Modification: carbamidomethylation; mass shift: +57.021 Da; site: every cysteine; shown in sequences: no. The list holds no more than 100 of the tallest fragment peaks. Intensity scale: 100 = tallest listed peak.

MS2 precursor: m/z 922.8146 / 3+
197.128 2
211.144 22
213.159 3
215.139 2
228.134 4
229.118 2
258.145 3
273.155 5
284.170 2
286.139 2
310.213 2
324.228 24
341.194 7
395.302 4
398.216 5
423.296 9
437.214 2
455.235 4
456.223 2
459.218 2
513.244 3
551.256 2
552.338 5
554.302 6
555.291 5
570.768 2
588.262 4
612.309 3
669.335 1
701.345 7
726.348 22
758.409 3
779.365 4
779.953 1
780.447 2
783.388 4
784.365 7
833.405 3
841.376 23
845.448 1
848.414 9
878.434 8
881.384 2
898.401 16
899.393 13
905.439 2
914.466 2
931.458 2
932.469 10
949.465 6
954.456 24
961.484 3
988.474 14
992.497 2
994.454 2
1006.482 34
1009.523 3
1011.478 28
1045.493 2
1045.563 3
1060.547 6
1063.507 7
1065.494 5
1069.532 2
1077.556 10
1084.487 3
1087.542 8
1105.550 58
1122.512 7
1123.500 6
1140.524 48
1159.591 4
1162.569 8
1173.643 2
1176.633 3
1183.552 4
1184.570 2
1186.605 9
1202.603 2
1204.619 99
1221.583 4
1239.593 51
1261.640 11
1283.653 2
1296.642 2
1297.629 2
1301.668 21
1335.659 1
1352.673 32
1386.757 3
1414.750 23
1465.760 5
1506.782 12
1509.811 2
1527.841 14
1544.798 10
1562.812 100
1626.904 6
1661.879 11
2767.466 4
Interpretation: no peptide assigned

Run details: Organism of origin: Flavobacterium johnsoniae. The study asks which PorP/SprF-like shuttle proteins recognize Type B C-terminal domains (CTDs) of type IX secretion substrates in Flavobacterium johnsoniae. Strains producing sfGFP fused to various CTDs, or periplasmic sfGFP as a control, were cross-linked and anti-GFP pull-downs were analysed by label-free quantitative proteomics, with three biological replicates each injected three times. Sample conditions: strain: CJ1827 (streptomycin-resistant derivative of ATCC 17061); material: cell lysate; medium: Casitone Yeast Extract (CYE); extract: anti-GFP co-immunoprecipitation after DSSO cross-linking. Enzymatic digestion was performed using trypsin. The peptides were measured on Q Exactive Plus. Multiply charged fragments may be listed at their singly charged m/z, since the data were charge-deconvoluted.